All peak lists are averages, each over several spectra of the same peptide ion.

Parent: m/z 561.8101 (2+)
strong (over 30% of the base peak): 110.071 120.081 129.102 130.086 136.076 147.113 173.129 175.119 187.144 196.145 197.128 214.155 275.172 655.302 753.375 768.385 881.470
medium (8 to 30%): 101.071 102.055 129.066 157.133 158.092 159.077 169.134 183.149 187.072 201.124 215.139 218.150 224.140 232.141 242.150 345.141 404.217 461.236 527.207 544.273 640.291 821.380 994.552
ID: QIIIATGEGAK + a sodium ion in place of a proton (+21.982 Da) (site open), probability 0.99
From protein: Alkyl hydroperoxide reductase subunit F (ahpF, P35340); Position in protein: 496-506; Taxon: Escherichia coli
Peak identities:
101.071 a1
129.066 internal GA
129.102 y1-18
130.086 y1-17
147.113 y1
159.077 internal TG
201.124 y2-17
214.155 a2
218.150 y2
224.140 b2-18
242.150 b2
275.172 y3
655.302 y7
768.385 y8
881.470 y9
994.552 y10

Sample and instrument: Source species: Escherichia coli. Ion dissociation was performed by HCD.